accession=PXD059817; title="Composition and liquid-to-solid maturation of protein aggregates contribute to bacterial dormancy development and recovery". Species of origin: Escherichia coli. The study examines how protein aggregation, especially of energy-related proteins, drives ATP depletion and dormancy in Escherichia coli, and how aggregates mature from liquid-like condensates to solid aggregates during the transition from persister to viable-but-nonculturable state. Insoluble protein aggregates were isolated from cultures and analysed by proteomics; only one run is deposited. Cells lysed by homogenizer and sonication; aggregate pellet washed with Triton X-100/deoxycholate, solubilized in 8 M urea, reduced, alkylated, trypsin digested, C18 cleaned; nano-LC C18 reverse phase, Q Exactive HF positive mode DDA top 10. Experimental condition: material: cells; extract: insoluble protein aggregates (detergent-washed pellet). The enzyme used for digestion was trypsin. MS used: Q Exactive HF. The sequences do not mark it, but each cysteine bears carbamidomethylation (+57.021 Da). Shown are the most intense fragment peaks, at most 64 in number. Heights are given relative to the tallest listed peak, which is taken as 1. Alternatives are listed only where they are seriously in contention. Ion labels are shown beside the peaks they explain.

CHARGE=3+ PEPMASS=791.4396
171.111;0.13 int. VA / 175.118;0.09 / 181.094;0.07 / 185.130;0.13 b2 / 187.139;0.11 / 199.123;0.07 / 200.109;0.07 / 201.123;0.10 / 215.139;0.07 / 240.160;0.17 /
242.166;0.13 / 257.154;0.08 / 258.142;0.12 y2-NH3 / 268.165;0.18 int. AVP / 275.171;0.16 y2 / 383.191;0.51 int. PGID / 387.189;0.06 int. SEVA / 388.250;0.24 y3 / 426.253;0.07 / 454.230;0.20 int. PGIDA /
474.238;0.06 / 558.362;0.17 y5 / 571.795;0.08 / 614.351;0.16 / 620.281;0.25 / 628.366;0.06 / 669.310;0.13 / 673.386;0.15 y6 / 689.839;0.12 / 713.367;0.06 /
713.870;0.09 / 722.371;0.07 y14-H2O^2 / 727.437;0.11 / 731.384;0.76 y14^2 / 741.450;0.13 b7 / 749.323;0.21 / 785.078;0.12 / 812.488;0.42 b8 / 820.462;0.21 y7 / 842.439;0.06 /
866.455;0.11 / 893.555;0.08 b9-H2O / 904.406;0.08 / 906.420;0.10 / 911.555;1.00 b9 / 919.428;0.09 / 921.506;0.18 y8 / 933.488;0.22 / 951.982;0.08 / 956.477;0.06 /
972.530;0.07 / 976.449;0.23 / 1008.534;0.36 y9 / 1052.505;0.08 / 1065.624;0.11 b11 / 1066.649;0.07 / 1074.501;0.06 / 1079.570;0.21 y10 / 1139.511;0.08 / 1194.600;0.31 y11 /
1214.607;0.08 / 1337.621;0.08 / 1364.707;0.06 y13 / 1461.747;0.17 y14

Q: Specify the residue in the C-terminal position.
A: Lysine [K].

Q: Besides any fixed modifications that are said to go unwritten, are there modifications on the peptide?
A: No, there is none to report.

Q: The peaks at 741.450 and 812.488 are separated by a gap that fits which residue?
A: It works out to 71.038, which fits alanine (A) (residue mass 71.037).

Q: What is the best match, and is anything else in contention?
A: {"IALKSEVAVPGIDASTFDGIIQK": "99%"}
Further peaks fit a co-eluting peptide: TLCVVQEGFPTYGGLEGGAMER/3 at m/z 791.04, with 175.118 y1; 215.139 b2; 474.238 b4; 620.281 y6; 749.323 y7; 919.428 y9; 976.449 y10; 1139.511 y11; 1337.621 y13